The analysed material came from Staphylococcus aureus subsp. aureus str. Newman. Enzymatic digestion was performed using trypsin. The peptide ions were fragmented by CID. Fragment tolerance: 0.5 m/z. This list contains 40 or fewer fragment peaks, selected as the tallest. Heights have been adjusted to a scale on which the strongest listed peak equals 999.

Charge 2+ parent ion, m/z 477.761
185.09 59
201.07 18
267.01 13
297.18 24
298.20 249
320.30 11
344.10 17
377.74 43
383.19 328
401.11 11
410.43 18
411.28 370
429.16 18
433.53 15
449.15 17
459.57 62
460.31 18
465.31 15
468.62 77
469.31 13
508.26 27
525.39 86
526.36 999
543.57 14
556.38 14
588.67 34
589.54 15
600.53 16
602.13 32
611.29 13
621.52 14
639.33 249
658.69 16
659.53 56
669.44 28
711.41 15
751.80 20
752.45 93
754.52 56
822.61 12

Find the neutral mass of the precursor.
Taking the proton mass 1.00728 off the m/z and then multiplying by 2 gives 953.507 Da.

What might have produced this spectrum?
EADIDLLR[+10.0083]
Certainty: very strong, 99%
Competing matches: n/a

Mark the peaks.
{"185.09": "y_1", "298.20": "y_2", "411.28": "y_3", "526.36": "y_4", "754.52": "y_6", "377.74": "y_6++", "508.26": "y_4-H2O", "752.45": "b_7-H2O", "639.33": "y_5 or b_6-H2O", "468.62": "precursor-H2O++"}

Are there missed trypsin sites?
No.

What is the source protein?
Glutamine--fructose-6-phosphate aminotransferase [isomerizing] (glmS, P64227), residues 424 to 431.

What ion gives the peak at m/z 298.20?
m/z 298.20 represents y_2, namely the last 2 residues (LR), charge 1+.